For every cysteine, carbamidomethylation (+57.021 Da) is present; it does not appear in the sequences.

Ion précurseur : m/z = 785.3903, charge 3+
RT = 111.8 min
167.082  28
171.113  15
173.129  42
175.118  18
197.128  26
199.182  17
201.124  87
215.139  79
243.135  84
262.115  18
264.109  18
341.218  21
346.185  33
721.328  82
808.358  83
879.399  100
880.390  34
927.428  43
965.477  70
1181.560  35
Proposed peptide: EILINAPGGSVYNFASPYDNGR [high]
Modified residues: none | Theoretical neutral mass: 2353.1339 Da | Mass error: +6.4 ppm | Backbone bonds with an ion: 6 of 21 | Source protein: Chitin-binding type-1 domain-containing protein (THAPS_12594, B5YLV4) | Neutral mass: 2353.149 Da
What each peak is: y(8) at 879.399, b(2) at 243.135, y(7) at 808.358, y(6) at 721.328, a(2) at 215.139, y(3) at 346.185, int LIN at 341.218, y(1) at 175.118

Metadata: Protein digestion was performed with trypsin. The instrument was Q Exactive.